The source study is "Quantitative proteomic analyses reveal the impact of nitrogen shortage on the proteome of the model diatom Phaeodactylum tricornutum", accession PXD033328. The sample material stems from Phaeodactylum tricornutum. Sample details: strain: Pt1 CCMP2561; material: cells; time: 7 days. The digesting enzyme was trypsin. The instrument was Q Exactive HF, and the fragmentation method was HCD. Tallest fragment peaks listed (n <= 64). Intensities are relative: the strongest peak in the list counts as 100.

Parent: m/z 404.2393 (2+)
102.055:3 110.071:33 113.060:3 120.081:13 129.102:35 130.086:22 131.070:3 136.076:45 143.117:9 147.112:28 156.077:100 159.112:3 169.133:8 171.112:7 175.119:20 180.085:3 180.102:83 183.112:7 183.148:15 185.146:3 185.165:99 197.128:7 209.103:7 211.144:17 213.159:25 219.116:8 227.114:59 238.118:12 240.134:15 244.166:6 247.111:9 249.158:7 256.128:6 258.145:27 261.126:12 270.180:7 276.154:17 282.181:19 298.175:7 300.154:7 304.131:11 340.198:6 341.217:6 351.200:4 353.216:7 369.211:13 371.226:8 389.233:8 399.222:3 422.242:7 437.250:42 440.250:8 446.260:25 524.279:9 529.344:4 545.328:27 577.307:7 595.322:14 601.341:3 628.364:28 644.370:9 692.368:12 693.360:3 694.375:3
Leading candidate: IVASPLAH (confidence 99%)
Chemical formula: C37H62N10O10; Mass error: -1.2 ppm; Intensity explained: 48%; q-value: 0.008; Residues the ladder does not order: none
Annotated peaks: y1 (156.077), y2 (227.114), y3 (340.198), y4 (437.250), y5 (524.279), y6 (595.322), y7 (694.375), b2 (213.159), b4 (371.226), y2-H2O (209.103), y6-H2O (577.307), b4-H2O (353.216), a2 (185.165), int ASP-H2O (238.118), int VAS-H2O (240.134), int ASP (256.128), int VAS (258.145), int PLA (282.181), int SPL (298.175), int ASPL (369.211), imm. H (110.071)